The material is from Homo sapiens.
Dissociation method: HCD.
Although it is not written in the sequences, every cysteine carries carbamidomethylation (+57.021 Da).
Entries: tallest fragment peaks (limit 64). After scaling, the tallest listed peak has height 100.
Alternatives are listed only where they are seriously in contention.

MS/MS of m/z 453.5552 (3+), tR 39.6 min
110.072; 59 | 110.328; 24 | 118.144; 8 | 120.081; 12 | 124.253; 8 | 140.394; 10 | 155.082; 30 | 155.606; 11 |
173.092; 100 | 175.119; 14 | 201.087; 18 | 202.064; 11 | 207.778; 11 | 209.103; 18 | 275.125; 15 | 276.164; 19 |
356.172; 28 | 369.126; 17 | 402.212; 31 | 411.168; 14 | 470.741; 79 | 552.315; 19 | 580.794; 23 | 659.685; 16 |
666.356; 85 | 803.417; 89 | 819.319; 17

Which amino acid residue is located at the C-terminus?
Arginine, R.

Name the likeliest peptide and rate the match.
1) AEFAHHNYLTR, probability 90%

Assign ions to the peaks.
175.119 = y1; 276.164 = y2; 552.315 = y4; 666.356 = y5; 803.417 = y6; 402.212 = y6(2+); 470.741 = y7(2+); 201.087 = b2; 173.092 = a2; 209.103 = AH internal; 275.125 = HH internal; 356.172 = FAH internal; 110.072 = H immonium; 120.081 = F immonium

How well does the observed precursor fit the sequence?
Using the theoretical m/z of 453.5582, one obtains an error of -6.6 ppm.

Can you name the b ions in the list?
b2.

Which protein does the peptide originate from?
Homeobox protein MOX-1 (MEOX1, P50221), residues 188 to 198; it is shared, with other genes numbering 1.